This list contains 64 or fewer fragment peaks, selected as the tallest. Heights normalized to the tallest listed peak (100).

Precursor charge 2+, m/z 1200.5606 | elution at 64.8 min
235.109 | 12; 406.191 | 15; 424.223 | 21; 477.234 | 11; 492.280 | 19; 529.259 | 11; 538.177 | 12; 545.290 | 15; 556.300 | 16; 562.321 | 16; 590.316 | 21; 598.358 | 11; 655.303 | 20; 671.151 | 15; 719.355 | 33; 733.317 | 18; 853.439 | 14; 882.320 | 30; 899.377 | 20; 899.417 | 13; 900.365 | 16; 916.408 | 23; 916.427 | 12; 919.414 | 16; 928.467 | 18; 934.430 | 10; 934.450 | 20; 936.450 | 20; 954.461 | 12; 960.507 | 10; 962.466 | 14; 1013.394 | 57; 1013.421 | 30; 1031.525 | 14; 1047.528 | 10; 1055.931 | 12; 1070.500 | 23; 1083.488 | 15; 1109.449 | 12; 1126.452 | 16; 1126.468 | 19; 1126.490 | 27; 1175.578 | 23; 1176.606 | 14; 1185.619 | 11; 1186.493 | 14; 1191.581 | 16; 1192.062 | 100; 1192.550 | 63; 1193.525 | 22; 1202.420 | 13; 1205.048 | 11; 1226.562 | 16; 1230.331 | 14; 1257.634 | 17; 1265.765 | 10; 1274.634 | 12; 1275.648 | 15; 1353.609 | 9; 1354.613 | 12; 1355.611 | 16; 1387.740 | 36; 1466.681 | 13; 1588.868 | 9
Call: EIYALENTLQVLNSC[Carbamidomethyl]NNNYK (0.98)
Explained intensity: 43% | Cleavages seen: 11 of 19 | Neutral mass: 2399.107 Da
Ions assigned: 406.191 b3 | 424.223 y3 | 477.234 b4 | 562.321 a5 | 590.316 b5 | 719.355 b6 | 899.377 y7 | 916.427 b8-H2O | 934.450 b8 | 962.466 y16^2 | 1013.421 y8 | 1047.528 b9 | 1070.500 y18-H2O^2 | 1109.449 y9-NH3 | 1126.490 y9 | 1175.578 b10 | 1191.581 p-H2O^2 | 1192.062 p-NH3^2 | 1257.634 b11-NH3 | 1353.609 y11 | 1354.613 y11 isotope | 1355.611 y11 2nd isotope | 1387.740 b12 | 1466.681 y12

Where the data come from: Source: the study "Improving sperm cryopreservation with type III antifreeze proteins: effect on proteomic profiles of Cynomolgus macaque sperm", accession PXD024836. The sample: organism: Macaca fascicularis; material: sperm. Digest: trypsin. Recorded on timsTOF Pro.